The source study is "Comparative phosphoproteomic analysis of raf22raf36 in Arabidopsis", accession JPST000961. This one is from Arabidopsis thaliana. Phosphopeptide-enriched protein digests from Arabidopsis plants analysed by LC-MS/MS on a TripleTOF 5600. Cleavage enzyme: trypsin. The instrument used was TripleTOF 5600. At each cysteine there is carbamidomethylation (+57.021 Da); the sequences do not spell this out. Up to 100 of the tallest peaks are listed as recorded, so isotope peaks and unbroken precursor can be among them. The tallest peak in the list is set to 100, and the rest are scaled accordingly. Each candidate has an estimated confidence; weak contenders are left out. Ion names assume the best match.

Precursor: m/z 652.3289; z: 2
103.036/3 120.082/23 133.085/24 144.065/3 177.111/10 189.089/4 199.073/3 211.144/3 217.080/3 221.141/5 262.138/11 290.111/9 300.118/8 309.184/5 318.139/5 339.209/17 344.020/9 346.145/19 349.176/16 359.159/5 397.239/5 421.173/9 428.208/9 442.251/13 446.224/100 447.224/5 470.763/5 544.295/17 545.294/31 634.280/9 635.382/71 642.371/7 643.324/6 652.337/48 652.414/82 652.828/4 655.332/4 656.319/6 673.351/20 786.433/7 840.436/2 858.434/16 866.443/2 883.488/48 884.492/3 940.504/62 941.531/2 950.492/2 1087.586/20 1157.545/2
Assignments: 262.138 = y2; 349.176 = y3; 446.224 = y4; 545.294 = y5; 673.351 = y6; 786.433 = y7; 883.488 = y8; 442.251 = y8^2; 940.504 = y9; 470.763 = y9^2; 1087.586 = y10; 544.295 = y10^2; 217.080 = b2; 421.173 = b4; 858.434 = b8; 1157.545 = b11; 428.208 = y4-18; 655.332 = y6-18; 656.319 = y6-17; 199.073 = b2-18; 346.145 = b3-18; 840.436 = b8-18; 189.089 = a2; 643.324 = prec-18^2; 211.144 = internal PI; 300.118 = internal PSD; 120.082 = immonium F; 447.224 = y4 13C; 884.492 = y8 13C
Possible sequences:
- DTFGPIQVPSDK	confident
Molecular formula: C58H90N14O20 | Theoretical neutral mass: 1302.6456 Da | Bonds covered: 10 of 11 | Order taken from the database: D1-T2